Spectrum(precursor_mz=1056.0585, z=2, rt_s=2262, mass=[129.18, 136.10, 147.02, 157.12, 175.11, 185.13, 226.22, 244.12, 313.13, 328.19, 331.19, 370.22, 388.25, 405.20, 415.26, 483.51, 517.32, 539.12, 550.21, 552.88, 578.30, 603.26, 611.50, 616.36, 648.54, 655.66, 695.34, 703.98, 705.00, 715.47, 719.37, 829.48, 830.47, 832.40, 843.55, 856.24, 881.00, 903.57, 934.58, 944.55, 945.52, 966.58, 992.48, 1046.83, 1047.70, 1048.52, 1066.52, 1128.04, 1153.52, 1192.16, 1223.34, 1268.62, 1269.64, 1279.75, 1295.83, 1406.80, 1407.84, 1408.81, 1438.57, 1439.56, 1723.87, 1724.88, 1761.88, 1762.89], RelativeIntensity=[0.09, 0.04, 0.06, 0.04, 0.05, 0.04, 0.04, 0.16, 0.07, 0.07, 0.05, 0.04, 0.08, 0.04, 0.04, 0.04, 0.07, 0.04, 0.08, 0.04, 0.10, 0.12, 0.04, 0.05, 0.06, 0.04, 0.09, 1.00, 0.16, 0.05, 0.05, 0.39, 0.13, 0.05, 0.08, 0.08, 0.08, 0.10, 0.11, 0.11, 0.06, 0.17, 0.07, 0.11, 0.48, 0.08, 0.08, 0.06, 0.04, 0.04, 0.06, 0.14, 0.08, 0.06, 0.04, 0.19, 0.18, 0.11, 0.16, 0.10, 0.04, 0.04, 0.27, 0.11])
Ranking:
  RNTLAYLAYSDKVVEGSPK	0.99
Formula: C94H151N25O30; Monoisotopic mass: 2110.1059 Da; Mass error: -1.6 ppm; Explained intensity: 27%; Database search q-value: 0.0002; Measured neutral mass: 2110.102 Da; Residues whose order the peaks leave open: R1-Y6
Marked peaks:
ion	m/z
y1	147.02
y2	244.12
y3	331.19
y4	388.25
y5	517.32
y6	616.36
y7	715.47
y8	843.55
y12	1279.75
b6	719.37
b7	832.40
b8	903.57
b9	1066.52
b10	1153.52
b11	1268.62
b15	1723.87
b17++	934.58
y2-H2O	226.22
y3-H2O	313.13
y4-H2O	370.22
b5-NH3	539.12
a1 or y1-H2O	129.18
prec-H2O++	1046.83
imm. Y	136.10
b11 iso1	1269.64
b15 iso1	1724.88

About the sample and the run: The protease used was trypsin. Instrument = Orbitrap Fusion; fragmentation = HCD. Fragment masses are of low resolution, good to about 0.5 m/z.